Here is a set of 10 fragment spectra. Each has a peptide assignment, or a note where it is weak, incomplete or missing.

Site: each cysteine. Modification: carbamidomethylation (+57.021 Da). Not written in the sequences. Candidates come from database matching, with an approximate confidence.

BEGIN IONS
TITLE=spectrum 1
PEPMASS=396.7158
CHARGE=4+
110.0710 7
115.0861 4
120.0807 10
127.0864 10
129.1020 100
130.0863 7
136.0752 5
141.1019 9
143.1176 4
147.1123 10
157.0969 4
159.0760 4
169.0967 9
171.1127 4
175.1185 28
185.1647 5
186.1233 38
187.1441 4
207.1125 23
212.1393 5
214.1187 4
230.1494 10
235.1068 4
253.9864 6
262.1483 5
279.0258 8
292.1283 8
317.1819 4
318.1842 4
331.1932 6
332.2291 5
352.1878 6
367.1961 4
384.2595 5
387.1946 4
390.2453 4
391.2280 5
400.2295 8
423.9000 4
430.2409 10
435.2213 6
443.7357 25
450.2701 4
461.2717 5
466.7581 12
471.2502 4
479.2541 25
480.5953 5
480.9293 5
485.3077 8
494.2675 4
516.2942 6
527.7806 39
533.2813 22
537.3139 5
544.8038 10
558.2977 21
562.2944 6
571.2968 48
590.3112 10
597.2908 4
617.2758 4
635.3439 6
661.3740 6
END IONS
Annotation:
y1 +R	175.1185
y3 +PQ	400.2295
y5 +GC	617.2758
y6²⁺ +R	387.1946
y7²⁺ +L	443.7357
y8²⁺ +A	479.2541
y9²⁺ +P	527.7806
y9³⁺	352.1878
y10²⁺ +S	571.2968
y11²⁺ +K	635.3439
y11³⁺	423.9000
b2 +NV	214.1187
y7-NH3²⁺	435.2213
y10-H2O²⁺	562.2944
a2	186.1233
internal TKS	317.1819
Suggested sequence: NVTKSPALRGCPQR, 99%
Modified residues: only the fixed ones
Calculated monoisotopic mass: 1582.8362 Da
Order not shown by the fragments: N1-V2, G10-C11, P12-Q13

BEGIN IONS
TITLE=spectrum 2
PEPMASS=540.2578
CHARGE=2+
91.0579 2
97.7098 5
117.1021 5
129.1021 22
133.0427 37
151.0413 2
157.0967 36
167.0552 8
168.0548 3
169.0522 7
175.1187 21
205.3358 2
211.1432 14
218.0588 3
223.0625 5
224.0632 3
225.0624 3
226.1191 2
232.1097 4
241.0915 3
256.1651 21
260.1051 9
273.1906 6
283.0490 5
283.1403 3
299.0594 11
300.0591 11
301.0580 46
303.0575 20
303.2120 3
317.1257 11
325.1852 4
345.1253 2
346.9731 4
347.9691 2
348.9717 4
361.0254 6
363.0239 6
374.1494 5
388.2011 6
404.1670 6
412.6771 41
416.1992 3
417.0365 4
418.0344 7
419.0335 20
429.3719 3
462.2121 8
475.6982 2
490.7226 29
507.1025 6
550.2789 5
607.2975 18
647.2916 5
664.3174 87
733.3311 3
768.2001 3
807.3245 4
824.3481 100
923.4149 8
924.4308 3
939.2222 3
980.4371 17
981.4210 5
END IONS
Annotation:
y1 +R	175.1187
y2 +K	303.2120
y4 +SC	550.2789
y5 +G	607.2975
y6 +G	664.3174
y7 +C	824.3481
y7²⁺	412.6771
y8 +V	923.4149
y8²⁺	462.2121
y9 +G	980.4371
y9²⁺	490.7226
b2 +VG	157.0967
b3 +V	256.1651
b4 +C	416.1992
y6-NH3	647.2916
y7-NH3	807.3245
y7-NH3²⁺	404.1670
a2	129.1021
a4	388.2011
internal CG	218.0588
internal VC-CO	232.1097
internal VC	260.1051
internal GVC	317.1257
internal GVCG	374.1494
immonium C(cam)	133.0427
y8 iso1	924.4308
Suggested sequence: VGVCGGSCKR, 99%
Modified residues: only the fixed ones
Calculated monoisotopic mass: 1078.5012 Da
Order not shown by the fragments: S7-C8

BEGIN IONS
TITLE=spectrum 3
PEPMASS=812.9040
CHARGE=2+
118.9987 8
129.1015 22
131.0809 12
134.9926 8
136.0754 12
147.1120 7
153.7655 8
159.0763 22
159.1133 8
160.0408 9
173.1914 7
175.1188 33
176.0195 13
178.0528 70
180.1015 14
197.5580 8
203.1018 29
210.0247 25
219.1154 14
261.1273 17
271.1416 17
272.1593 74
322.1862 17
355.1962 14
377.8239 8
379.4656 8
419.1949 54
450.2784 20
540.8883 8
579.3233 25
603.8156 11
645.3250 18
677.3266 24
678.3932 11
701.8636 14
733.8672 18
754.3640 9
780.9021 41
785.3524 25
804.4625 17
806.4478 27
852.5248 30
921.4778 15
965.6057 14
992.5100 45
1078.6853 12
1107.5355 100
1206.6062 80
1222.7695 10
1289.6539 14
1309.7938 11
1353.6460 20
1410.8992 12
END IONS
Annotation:
y1 +R	175.1188
y2 +F	322.1862
y3 +K	450.2784
y4 +E	579.3233
y5 +V	678.3932
y6 +Q	806.4478
y7 +D	921.4778
y8 +A	992.5100
y9 +D	1107.5355
y10 +V	1206.6062
y10²⁺	603.8156
y11 +M[Oxidation]	1353.6460
y11²⁺	677.3266
y12²⁺ +L	733.8672
b2 +SA	159.0763
b3 +L	272.1593
b4 +M[Oxidation]	419.1949
y11-CH4SO	1289.6539
y11-CH4SO²⁺	645.3250
y12-CH4SO²⁺	701.8636
b4-CH4SO	355.1962
a2	131.0809
precursor-CH4SO²⁺	780.9021
internal LM[Oxidation]	261.1273
Suggested sequence: SALM[Oxidation]VDADQVEKFR, 99%
Modified residues: oxidation on M4
Calculated monoisotopic mass: 1623.7927 Da
Order not shown by the fragments: S1-A2

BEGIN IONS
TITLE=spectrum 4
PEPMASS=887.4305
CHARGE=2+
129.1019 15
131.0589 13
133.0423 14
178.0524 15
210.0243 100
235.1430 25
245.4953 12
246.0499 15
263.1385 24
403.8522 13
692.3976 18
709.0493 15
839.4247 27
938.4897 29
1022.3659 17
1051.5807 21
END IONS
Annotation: nothing assigned
Suggested sequence: none found

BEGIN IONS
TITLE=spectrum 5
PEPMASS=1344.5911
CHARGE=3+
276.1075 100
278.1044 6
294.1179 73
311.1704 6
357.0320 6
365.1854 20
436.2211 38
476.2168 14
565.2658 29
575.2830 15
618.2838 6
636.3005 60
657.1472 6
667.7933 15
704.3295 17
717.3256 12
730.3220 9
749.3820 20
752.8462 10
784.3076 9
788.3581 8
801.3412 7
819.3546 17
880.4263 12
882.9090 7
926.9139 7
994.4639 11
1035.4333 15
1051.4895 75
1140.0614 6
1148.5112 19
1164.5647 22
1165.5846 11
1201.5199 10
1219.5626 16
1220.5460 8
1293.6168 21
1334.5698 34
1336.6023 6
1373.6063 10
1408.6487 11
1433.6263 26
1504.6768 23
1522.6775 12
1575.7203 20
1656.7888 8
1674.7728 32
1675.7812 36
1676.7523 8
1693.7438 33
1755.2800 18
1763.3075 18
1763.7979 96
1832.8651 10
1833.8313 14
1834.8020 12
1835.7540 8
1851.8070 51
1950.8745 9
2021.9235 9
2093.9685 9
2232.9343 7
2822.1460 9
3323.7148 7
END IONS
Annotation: nothing assigned
Suggested sequence: no peptide assigned

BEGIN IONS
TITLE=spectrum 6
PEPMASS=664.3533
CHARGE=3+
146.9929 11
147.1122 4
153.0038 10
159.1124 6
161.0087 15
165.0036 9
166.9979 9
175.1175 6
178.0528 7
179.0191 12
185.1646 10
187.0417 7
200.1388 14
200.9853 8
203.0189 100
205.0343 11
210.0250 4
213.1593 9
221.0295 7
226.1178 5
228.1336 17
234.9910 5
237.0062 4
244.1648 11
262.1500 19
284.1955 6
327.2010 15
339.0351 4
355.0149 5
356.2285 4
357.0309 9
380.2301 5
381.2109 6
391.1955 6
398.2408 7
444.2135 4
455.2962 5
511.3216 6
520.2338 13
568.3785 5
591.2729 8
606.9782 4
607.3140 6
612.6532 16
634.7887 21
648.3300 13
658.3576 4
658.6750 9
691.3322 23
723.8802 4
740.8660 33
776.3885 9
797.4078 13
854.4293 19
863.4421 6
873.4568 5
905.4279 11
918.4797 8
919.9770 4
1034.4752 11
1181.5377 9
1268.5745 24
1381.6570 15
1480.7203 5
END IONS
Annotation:
y1 +R	175.1175
y2 +S	262.1500
y3 +E	391.1955
y4 +E	520.2338
y5 +K	648.3300
y6 +Q	776.3885
y7 +E	905.4279
y8 +E	1034.4752
y9 +F	1181.5377
y9²⁺	591.2729
y10 +S	1268.5745
y10²⁺	634.7887
y11 +I	1381.6570
y11²⁺	691.3322
y12 +V	1480.7203
y12²⁺	740.8660
y13²⁺ +I	797.4078
y14²⁺ +N	854.4293
y15²⁺ +K	918.4797
y15³⁺	612.6532
b2 +[Acetyl]-IK	284.1955
b3 +N	398.2408
b4 +I	511.3216
y7-H2O²⁺	444.2135
b3-H2O	380.2301
b3-NH3	381.2109
precursor-H2O³⁺	658.3576
precursor-NH3³⁺	658.6750
internal IV-CO	185.1646
internal NI-CO	200.1388
internal IV	213.1593
internal NI	228.1336
internal NIV	327.2010
internal KNI	356.2285
internal KNIV	455.2962
Suggested sequence: [Acetyl]-IKNIVISFEEQKEESR, 98%
Modified residues: acetylation on the N-terminus
Calculated monoisotopic mass: 1990.0371 Da
Order not shown by the fragments: none

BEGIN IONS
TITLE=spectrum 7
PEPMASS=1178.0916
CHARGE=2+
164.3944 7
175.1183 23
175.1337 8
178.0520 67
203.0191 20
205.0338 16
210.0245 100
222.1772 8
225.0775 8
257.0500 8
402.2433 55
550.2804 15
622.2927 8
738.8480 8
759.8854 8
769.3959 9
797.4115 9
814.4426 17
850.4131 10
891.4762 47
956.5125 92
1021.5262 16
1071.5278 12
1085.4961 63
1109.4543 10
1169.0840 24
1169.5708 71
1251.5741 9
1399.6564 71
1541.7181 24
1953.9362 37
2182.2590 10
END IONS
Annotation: nothing assigned
Suggested sequence: no peptide assigned

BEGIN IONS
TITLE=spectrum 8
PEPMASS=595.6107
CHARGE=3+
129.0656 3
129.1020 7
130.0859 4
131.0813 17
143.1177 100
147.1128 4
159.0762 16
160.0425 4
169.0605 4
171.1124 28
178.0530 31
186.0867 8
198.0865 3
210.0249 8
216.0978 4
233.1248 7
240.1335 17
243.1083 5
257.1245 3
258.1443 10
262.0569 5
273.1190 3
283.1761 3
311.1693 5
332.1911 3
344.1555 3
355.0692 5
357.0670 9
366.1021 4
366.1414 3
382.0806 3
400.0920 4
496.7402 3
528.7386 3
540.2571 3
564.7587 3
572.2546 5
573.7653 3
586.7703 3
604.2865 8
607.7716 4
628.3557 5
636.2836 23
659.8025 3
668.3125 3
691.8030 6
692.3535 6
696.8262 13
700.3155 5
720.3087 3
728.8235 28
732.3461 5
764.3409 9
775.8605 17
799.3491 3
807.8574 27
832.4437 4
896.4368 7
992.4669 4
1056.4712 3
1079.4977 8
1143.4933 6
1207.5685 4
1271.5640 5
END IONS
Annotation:
y1 +K	147.1128
y3 +GQ	332.1911
y6 +GM[Oxidation]R	692.3535
y8 +GF	896.4368
y9 +C	1056.4712
y9²⁺	528.7386
y10 +S	1143.4933
y10²⁺	572.2546
y11²⁺ +A	607.7716
y12 +G	1271.5640
y12²⁺	636.2836
y13²⁺ +Q	700.3155
y14²⁺ +G	728.8235
y15²⁺ +A	764.3409
y16²⁺ +S	807.8574
b2 +GI	171.1124
b3 +S	258.1443
y1-H2O	129.1020
y1-NH3	130.0859
y6-CH4SO	628.3557
y8-CH4SO	832.4437
y9-CH4SO	992.4669
y9-CH4SO²⁺	496.7402
y10-CH4SO	1079.4977
y10-CH4SO²⁺	540.2571
y12-CH4SO	1207.5685
y12-CH4SO²⁺	604.2865
y13-CH4SO²⁺	668.3125
y13-NH3²⁺	691.8030
y14-CH4SO²⁺	696.8262
y14-NH3²⁺	720.3087
y15-CH4SO²⁺	732.3461
y16-CH4SO²⁺	775.8605
y16-NH3²⁺	799.3491
b3-H2O	240.1335
b4-H2O	311.1693
a2	143.1177
internal AG	129.0656
internal SA-CO	131.0813
internal SA	159.0762
internal GQ	186.0867
internal SAG-H2O	198.0865
internal SAG	216.0978
internal GQG	243.1083
internal AGQ	257.1245
internal SAGQ	344.1555
Suggested sequence: GISAGQGASCGFGM[Oxidation]RGQK, 99%
Modified residues: oxidation on M14
Calculated monoisotopic mass: 1783.8094 Da
Order not shown by the fragments: G1-I2, G11-F12, G13-R15, G16-Q17

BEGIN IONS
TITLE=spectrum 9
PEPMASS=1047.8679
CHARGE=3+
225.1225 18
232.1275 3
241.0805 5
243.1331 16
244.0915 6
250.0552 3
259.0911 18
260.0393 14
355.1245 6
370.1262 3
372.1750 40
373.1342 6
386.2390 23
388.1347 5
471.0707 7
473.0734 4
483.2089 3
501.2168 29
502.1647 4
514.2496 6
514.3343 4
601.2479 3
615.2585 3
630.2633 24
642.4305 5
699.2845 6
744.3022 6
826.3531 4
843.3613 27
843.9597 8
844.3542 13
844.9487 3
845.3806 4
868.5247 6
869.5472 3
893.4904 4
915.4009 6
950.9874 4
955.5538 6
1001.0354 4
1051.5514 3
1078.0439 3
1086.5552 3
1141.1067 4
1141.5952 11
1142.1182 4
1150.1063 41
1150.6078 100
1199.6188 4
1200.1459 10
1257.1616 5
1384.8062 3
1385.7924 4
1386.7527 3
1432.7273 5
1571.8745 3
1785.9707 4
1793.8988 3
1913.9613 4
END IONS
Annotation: nothing assigned
Suggested sequence: none found

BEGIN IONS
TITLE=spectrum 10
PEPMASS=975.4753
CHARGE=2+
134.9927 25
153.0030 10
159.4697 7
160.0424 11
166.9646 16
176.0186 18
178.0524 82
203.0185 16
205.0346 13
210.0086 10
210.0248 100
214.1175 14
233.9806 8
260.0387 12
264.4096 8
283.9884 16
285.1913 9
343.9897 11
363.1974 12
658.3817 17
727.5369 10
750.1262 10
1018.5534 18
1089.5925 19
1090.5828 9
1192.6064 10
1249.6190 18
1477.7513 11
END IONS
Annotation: nothing assigned
Suggested sequence: unknown

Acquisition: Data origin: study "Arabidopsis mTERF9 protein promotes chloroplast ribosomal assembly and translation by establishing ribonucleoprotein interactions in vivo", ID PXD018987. Species of origin: Arabidopsis thaliana. The experiment used Q Exactive as its mass spectrometer.